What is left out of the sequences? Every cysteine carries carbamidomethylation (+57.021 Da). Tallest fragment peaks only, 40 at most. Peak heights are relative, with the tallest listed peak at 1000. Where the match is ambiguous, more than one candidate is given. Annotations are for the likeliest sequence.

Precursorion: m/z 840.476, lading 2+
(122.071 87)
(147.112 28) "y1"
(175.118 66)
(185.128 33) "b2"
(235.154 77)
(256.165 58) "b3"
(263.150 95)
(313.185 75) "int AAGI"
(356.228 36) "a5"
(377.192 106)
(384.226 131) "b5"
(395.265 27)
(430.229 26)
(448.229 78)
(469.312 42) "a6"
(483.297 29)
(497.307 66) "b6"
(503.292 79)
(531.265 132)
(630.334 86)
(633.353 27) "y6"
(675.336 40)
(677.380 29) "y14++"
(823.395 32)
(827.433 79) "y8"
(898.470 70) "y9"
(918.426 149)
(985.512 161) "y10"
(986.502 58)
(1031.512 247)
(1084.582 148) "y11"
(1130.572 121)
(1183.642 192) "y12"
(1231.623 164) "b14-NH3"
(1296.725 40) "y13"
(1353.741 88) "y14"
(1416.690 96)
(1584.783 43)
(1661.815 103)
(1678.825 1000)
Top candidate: LAAAGIVVSAGHSNATLK
Assignment confidence: 0.99
Alternative assignments: none
Calculated mass: 1678.9366 Da | Matched intensity: 35% | Bonds covered: 11 of 17 | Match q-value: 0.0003 | Precursor neutral mass: 1678.937 Da | Stretches of unproven order: L1-A2, G11-H12, S13-L17

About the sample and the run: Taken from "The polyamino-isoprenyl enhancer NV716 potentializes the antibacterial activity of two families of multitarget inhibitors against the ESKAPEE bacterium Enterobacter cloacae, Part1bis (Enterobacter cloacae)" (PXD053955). The sample was prepared from Enterobacter cloacae. Recorded for this sample: strain: ATCC 23355; material: cell lysate; extract: streptavidin enrichment of click-labelled proteins. The enzyme used for digestion was trypsin. Mass spectrometer used: Q Exactive Plus. The peak lists were processed by MaxQuant, which moves fragments of known charge to their 1+ m/z.